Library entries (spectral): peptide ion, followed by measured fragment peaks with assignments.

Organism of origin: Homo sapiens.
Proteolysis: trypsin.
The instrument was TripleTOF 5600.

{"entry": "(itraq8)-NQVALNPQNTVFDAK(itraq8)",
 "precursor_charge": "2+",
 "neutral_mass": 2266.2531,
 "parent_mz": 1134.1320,
 "mass": [139.09,141.10,143.10,145.11,147.11,149.12,201.18,203.18,205.19,219.19,221.19,223.20,305.21,340.16,419.25,436.27,441.21,451.32,519.32,522.35,547.31,618.39,637.37,646.38,647.38,717.42,784.44,802.50,830.50,883.53,899.53,927.54,944.55,1125.13,1169.65,1323.72,1437.78,1550.81,2250.25,2267.25],
 "rel": [1.98,3.78,4.65,4.48,3.66,1.84,10.21,4.06,6.28,7.62,3.12,3.08,2.37,2.45,12.13,3.05,1.54,10.98,3.48,18.69,18.40,4.39,3.37,21.57,2.17,16.74,9.12,1.54,14.90,1.89,1.58,1.59,28.34,1.89,1.42,12.38,5.40,1.54,7.61,100.00],
 "label": ["","","","","","","","","","","","","","internal-NPQ","b1","","internal-PQNT","y1","a2","y2","b2","a3","y3","b3","","b4","y4","","b5","y5","","b6-NH3","b6","precursor-H2O²⁺","b8","y9","y10","","","precursor"]}
Estimated probability: 0.99

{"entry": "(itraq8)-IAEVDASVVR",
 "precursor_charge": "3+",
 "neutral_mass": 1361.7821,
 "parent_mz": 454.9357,
 "mass": [141.10,142.10,143.11,145.10,147.11,158.09,159.11,175.12,201.09,201.18,203.18,219.19,257.16,272.17,274.10,274.19,304.22,305.21,305.21,327.23,355.16,356.23,373.26,378.21,390.30,404.28,418.30,419.26,451.31,460.29,489.33,490.32,495.33,513.31,517.36,522.36,531.33,618.38,646.35,745.40],
 "rel": [30.32,20.81,48.56,30.20,16.19,27.73,16.31,55.71,18.49,51.32,13.87,27.76,14.00,34.67,18.49,23.12,23.12,28.83,51.66,28.15,14.00,11.56,27.73,11.56,18.51,53.17,100.00,20.81,56.30,64.99,57.91,16.20,14.50,11.57,12.57,20.81,69.48,50.44,51.12,11.67],
 "label": ["","","","","","y1-NH3","","y1","internal-AE","","","","y2-NH3","","internal-DAS","y2","","","cleaved tag","","","y3-NH3","y3","","a1","","b1","","","y4","b2","","","y5-H2O","","","y5","b3","y6",""]}
Estimated probability: 0.99

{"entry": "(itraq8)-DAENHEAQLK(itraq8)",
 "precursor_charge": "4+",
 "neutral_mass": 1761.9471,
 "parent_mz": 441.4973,
 "mass": [102.06,104.05,110.07,139.09,141.10,143.10,145.10,147.11,149.12,153.11,159.10,163.11,175.12,188.15,201.18,203.18,205.19,219.19,221.19,223.20,305.21,360.25,376.25,420.24,451.32,452.80,491.28,564.40,580.36,620.32,734.36,843.42,871.42,881.48,881.58,972.47,1000.46,1071.50,1088.53,1199.56],
 "rel": [6.57,6.58,49.24,10.13,20.28,21.07,20.41,17.90,8.06,51.66,13.12,8.82,10.35,7.23,67.97,33.84,21.19,30.22,15.89,9.30,20.37,12.74,36.06,69.63,100.00,14.69,11.58,16.44,7.71,15.41,54.54,9.03,14.06,16.43,9.48,8.14,24.16,21.88,9.80,9.31],
 "label": ["Imm-E","","Imm-H","","","","","","","","","","","","","","","","","","cleaved tag","","","b1","y1","","b2","y2","","b3","b4","a5","b5","","","a6","b6","b7","","b8"]}
Estimated probability: 0.90

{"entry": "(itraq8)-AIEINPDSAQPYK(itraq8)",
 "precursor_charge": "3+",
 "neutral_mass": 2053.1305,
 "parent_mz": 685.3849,
 "mass": [136.08,141.10,143.10,145.11,147.11,159.08,185.09,197.13,201.18,203.18,205.19,213.09,219.19,221.20,223.20,228.14,233.13,282.11,300.12,305.21,325.15,347.14,353.14,371.16,376.25,411.25,451.32,481.21,489.33,499.22,590.38,614.38,618.37,711.43,711.44,731.46,822.47,828.48,844.51,845.50],
 "rel": [6.89,6.70,16.46,10.59,7.10,7.76,6.90,6.67,28.42,9.34,8.64,29.86,19.13,5.34,4.88,6.92,15.01,37.52,16.44,9.57,11.02,7.26,8.01,5.74,59.57,6.59,50.63,5.44,36.99,7.73,7.74,22.18,92.72,100.00,7.46,33.72,9.19,7.16,5.15,57.18],
 "label": ["Imm-Y","","","","","internal-SA","internal-PD-CO","","","","","internal-PD","","","","internal-IN","","internal-PDS-H2O","internal-PDS","cleaved tag","","","","internal-PDSA","b1","","y1","","b2","","a3","y2","b3","","y3","b4","y4-NH3","b5-NH3","","b5"]}
Estimated probability: 0.99

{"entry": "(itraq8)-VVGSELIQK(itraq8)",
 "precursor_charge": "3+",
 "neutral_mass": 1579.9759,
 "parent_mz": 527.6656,
 "mass": [139.09,141.09,143.10,145.11,147.11,153.11,161.11,199.07,201.18,203.18,205.19,215.12,219.19,221.20,226.12,258.15,281.19,298.16,304.22,305.21,344.17,376.29,404.28,405.29,418.29,451.32,475.35,503.35,560.37,561.36,562.35,579.38,629.39,647.41,692.46,748.44,758.44,771.41,776.45,889.54],
 "rel": [6.25,13.37,20.12,15.09,11.00,5.92,5.92,7.79,50.05,13.48,7.49,5.79,24.21,9.17,8.94,7.89,12.77,8.14,8.15,26.00,8.51,13.64,100.00,7.40,11.45,57.13,7.40,32.69,18.91,17.92,44.95,33.33,20.96,14.43,10.74,9.64,12.57,8.15,88.53,46.68],
 "label": ["","","","","","","","","","","","","","","","","","","","cleaved tag","","a1","b1","","","y1","a2","b2","b3","y2-H2O","y2-NH3","y2","b4-H2O","b4","y3","","b5-H2O","","b5","b6"]}
Estimated probability: 0.99

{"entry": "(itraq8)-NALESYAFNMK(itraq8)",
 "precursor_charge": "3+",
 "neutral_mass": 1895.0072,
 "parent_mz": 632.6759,
 "mass": [136.08,141.10,143.10,145.11,149.12,191.12,199.07,201.18,203.18,205.19,217.10,219.19,221.20,223.11,223.20,262.12,293.22,305.21,419.25,451.32,462.30,490.29,575.38,582.36,603.38,604.37,662.36,679.38,696.40,697.40,732.42,801.44,802.43,819.46,820.45,827.44,844.48,965.52,984.50,1053.55],
 "rel": [100.00,14.38,14.33,15.28,7.60,8.86,7.37,43.60,19.32,15.82,5.99,21.81,14.89,11.57,10.85,5.83,10.16,12.68,58.20,71.78,18.21,80.66,6.45,25.20,25.27,25.71,6.69,8.48,12.59,19.64,28.91,28.74,30.57,13.83,29.64,5.99,21.46,11.29,5.99,7.43],
 "label": ["Imm-Y","","","","","","","","","","","","","","","","","cleaved tag","b1","y1","a2","b2","a3","y2","b3","","","y3-NH3","y3","","b4","b5-H2O","","b5","","","","","","b7"]}
Estimated probability: 0.99